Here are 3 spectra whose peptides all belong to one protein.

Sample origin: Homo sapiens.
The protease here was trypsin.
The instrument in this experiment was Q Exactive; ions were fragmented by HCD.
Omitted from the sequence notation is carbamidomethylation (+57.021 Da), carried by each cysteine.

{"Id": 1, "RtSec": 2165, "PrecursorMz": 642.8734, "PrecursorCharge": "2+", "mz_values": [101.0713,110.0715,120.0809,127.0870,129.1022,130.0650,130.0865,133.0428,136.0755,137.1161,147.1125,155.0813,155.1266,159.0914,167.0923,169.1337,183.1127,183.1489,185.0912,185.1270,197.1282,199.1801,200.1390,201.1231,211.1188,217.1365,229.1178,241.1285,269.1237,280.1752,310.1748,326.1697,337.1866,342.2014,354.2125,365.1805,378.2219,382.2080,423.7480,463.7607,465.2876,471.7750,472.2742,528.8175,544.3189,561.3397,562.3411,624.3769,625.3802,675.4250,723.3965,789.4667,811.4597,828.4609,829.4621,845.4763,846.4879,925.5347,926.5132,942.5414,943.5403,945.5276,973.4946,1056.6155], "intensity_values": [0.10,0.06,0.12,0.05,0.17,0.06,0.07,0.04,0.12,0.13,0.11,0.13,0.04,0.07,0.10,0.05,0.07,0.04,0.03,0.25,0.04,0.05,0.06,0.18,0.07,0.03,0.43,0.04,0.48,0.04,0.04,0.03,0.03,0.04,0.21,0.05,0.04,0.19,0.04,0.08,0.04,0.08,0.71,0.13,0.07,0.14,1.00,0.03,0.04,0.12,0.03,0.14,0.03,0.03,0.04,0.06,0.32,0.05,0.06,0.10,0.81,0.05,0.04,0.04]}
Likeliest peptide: LDLPGNLPGSK[Label:13C(6)15N(2)]R[Label:13C(6)15N(4)] (0.99)
Annotated peaks: {"185.1270": "y1", "465.2876": "y4", "562.3411": "y5", "675.4250": "y6", "789.4667": "y7", "846.4879": "y8", "423.7480": "y8^2", "943.5403": "y9", "472.2742": "y9^2", "1056.6155": "y10", "528.8175": "y10^2", "229.1178": "b2", "342.2014": "b3", "723.3965": "b7", "829.4621": "y8-17", "925.5347": "y9-18", "926.5132": "y9-17", "463.7607": "y9-17^2", "201.1231": "a2", "127.0870": "int PG-28", "155.0813": "int PG", "269.1237": "int PGN", "326.1697": "int DLP", "378.2219": "int PGSK[Label:13C(6)15N(2)]", "382.2080": "int LPGN"}

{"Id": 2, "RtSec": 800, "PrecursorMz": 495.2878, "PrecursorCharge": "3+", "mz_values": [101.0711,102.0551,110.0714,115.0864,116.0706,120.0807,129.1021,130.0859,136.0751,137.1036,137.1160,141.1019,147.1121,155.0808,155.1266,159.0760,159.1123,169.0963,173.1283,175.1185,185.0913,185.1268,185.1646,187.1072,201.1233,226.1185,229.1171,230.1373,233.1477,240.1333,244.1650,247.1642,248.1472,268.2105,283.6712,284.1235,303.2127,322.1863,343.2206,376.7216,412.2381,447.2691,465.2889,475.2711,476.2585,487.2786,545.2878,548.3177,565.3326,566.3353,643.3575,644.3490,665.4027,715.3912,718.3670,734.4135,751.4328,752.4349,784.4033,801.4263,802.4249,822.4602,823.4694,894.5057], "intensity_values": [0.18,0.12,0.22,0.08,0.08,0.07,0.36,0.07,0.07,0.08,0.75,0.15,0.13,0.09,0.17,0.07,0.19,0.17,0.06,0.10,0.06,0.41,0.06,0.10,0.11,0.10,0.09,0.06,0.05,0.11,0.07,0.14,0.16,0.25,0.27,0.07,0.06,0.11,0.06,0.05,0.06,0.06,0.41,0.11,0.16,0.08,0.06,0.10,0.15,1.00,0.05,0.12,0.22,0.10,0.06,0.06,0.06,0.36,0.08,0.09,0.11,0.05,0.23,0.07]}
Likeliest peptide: QK[Label:13C(6)15N(2)]LDPAASVTGSK[Label:13C(6)15N(2)]R[Label:13C(6)15N(4)] (0.99)
Annotated peaks: {"185.1268": "y1", "465.2889": "y4", "233.1477": "y4^2", "566.3353": "y5", "283.6712": "y5^2", "665.4027": "y6", "752.4349": "y7", "376.7216": "y7^2", "823.4694": "y8", "412.2381": "y8^2", "894.5057": "y9", "487.2786": "y10-18^2", "545.2878": "y11-17^2", "247.1642": "b2-18", "248.1472": "b2-17", "475.2711": "b4-18", "476.2585": "b4-17", "643.3575": "b6-18", "644.3490": "b6-17", "322.1863": "b6-18^2", "715.3912": "b7-17", "801.4263": "b8-18", "101.0711": "a1", "141.1019": "int PA-28", "159.0760": "int AS", "159.1123": "int SV-28", "169.0963": "int PA", "173.1283": "int VT-28", "187.1072": "int SV", "201.1233": "int VT", "229.1171": "int LD", "240.1333": "int PAA", "284.1235": "int DPA"}

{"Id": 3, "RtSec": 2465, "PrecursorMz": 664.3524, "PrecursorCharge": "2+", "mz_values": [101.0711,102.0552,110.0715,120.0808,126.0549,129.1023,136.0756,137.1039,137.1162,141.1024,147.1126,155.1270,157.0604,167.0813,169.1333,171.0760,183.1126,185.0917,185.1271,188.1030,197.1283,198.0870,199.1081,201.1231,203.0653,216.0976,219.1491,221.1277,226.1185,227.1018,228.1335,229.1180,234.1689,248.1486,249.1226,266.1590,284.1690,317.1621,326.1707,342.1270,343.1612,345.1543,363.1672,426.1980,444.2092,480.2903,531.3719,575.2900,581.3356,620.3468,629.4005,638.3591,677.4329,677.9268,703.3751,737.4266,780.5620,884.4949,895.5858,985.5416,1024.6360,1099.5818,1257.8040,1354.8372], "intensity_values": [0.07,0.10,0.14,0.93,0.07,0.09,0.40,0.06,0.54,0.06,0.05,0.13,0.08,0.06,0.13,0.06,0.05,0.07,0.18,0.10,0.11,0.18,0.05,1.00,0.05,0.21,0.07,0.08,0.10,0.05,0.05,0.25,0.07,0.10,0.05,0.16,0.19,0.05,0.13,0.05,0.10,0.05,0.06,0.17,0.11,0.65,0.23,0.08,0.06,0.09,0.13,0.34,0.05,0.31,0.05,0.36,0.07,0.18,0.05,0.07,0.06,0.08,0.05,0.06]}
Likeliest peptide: DINTFVGTPVEK[Label:13C(6)15N(2)] (0.99)
Annotated peaks: {"155.1270": "y1", "284.1690": "y2", "480.2903": "y4", "581.3356": "y5", "638.3591": "y6", "737.4266": "y7", "884.4949": "y8", "985.5416": "y9", "1099.5818": "y10", "229.1180": "b2", "343.1612": "b3", "444.2092": "b4", "137.1162": "y1-18", "266.1590": "y2-18", "620.3468": "y6-18", "426.1980": "b4-18", "201.1231": "a2", "169.1333": "int PV-28", "188.1030": "int NT-28", "197.1283": "int PV", "198.0870": "int NT-18", "199.1081": "int TP", "216.0976": "int NT", "221.1277": "int TF-28", "228.1335": "int IN", "249.1226": "int TF", "326.1707": "int PVE", "345.1543": "int NTF-18", "363.1672": "int NTF", "102.0552": "imm. E", "120.0808": "imm. F"}

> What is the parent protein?
Proliferation marker protein Ki-67 (MKI67, P46013).